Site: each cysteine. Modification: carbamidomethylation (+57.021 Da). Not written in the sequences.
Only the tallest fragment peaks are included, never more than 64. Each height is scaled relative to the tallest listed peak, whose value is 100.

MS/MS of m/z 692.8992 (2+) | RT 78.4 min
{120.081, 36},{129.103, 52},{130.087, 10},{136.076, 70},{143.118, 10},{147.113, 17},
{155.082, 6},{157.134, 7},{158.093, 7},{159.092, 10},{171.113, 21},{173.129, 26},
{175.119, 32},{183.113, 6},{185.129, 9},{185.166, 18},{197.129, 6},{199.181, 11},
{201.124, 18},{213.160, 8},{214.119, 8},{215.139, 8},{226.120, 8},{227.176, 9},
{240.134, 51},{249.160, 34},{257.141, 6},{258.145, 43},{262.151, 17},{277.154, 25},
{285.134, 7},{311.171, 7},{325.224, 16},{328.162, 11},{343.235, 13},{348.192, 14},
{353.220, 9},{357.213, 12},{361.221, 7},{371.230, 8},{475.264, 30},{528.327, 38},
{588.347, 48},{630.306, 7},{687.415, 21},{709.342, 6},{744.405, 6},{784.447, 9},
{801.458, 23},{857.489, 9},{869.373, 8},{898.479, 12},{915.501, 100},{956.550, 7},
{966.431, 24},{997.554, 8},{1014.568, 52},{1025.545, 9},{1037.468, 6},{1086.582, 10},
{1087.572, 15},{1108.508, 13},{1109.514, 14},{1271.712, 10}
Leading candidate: IGSLVNNVINVSR - 0.99
Elemental formula: C59H105N19O19 | Theoretical neutral mass: 1383.7834 Da
Peaks accounted for: 175.119 [y1], 262.151 [y2], 361.221 [y3], 475.264 [y4], 588.347 [y5], 687.415 [y6], 801.458 [y7], 915.501 [y8], 1014.568 [y9], 1271.712 [y12], 171.113 [b2], 258.145 [b3], 371.230 [b4], 158.093 [y1-NH3], 898.479 [y8-NH3], 240.134 [b3-H2O], 353.220 [b4-H2O], 143.118 [a2], 343.235 [a4], 173.129 [internal SL-CO], 183.113 [internal SL-H2O], 185.166 [internal LV-CO], 201.124 [internal SL], 213.160 [internal LV], 214.119 [internal VN], 328.162 [internal VNN], 357.213 [internal GSLV]

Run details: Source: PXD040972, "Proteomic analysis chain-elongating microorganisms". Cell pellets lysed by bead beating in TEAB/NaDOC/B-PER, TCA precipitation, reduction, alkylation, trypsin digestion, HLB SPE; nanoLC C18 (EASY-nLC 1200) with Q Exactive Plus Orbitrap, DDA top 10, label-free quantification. Recorded for this sample: organism: Clostridium kluyveri-dominated enrichment culture; material: cell pellet; medium: mineral medium. The protease used was trypsin. Precursor fragmentation: HCD.